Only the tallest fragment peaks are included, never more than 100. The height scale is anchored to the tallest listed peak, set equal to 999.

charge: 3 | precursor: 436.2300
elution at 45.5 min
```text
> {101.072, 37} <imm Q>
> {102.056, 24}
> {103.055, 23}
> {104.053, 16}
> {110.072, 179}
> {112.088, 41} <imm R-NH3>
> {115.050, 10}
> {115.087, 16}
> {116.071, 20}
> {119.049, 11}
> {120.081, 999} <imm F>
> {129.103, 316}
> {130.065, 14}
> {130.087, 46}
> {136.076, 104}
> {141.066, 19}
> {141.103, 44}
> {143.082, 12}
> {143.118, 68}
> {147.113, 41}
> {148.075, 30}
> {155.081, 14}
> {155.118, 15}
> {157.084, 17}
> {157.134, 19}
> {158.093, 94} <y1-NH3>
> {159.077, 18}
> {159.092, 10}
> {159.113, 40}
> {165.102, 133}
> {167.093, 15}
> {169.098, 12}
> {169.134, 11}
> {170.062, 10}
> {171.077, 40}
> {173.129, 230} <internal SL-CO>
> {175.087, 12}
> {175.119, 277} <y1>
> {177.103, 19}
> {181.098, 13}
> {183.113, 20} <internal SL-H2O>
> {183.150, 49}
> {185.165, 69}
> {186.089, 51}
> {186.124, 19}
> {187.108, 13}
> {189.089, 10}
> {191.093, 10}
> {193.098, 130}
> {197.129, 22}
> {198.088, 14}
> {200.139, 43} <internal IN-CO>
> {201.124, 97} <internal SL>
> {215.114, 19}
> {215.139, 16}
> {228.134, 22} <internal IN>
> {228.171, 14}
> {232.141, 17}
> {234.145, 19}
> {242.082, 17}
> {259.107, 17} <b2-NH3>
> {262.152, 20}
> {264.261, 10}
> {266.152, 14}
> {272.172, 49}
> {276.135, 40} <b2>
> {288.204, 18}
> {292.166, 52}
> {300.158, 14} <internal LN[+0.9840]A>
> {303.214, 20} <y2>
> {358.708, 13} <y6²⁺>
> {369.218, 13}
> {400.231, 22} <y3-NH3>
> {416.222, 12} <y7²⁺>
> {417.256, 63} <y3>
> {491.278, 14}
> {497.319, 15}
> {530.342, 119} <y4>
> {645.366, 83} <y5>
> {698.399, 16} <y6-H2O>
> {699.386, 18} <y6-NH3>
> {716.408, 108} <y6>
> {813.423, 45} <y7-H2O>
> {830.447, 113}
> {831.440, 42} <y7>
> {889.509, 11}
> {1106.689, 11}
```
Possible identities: {"FQSLN[+0.9840]ADINKR": "95%"}
Calculated mass: 1305.6677 Da; Precursor mass error: +0.3 ppm; Bonds covered: 8 of 10; Protein match: Leukocyte elastase inhibitor (SERPINB1, P30740); Precursor neutral mass: 1305.668 Da; Order not shown by the fragments: F1-Q2, S3-L4

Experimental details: The biological material was derived from Homo sapiens. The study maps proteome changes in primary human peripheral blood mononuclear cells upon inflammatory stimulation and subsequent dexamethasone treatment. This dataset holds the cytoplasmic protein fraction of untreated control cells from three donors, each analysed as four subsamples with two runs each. Experimental condition: material: peripheral blood mononuclear cells; treatment: untreated control; extract: cytoplasmic proteins; method: LC-MS/MS, Q Exactive. Proteins were cut into peptides with trypsin. Fragmentation type: HCD.